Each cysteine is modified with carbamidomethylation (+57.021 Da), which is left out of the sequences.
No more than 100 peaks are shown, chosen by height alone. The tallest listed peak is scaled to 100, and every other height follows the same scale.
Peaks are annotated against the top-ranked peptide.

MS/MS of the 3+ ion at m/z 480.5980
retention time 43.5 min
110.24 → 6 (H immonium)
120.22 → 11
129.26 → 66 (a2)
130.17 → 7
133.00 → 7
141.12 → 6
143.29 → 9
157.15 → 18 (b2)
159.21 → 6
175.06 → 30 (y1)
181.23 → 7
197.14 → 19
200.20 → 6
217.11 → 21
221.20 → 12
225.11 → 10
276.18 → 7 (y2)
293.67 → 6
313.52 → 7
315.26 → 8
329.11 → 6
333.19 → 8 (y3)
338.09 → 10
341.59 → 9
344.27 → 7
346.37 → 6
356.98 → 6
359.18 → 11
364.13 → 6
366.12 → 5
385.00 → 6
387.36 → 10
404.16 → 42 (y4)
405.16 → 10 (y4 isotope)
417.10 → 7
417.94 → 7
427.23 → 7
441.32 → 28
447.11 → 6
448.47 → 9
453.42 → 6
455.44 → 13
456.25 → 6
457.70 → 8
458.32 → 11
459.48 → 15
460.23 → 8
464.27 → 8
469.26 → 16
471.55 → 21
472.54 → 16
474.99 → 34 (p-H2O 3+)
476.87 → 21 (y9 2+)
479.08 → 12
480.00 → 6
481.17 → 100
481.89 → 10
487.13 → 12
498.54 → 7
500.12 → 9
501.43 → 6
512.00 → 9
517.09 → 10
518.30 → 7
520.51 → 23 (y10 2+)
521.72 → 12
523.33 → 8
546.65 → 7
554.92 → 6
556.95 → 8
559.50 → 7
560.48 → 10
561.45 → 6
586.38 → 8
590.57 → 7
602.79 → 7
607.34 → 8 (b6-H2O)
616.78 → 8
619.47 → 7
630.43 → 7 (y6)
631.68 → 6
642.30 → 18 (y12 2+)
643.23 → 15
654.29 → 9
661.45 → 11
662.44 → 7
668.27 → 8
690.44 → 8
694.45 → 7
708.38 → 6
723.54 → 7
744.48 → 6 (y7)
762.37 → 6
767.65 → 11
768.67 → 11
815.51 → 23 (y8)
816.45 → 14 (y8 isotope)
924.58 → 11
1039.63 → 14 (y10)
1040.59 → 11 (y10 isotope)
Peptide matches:
  GVMLSHANLIAGTR - high, 99%
Modified residues: none
Formula: C61H106N20O18S
Cleavages seen: 10 of 13
Precursor neutral mass: 1438.772 Da

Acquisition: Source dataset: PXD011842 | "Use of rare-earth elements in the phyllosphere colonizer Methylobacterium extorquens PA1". The sample is from Methylorubrum extorquens PA1. Recorded for this sample: strain: PA1; material: bacterial cells. Proteolysis was carried out with trypsin. Tandem mass spectra were obtained on Orbitrap Fusion by means of HCD fragmentation. Fragment masses are of low resolution, good to about 0.5 m/z.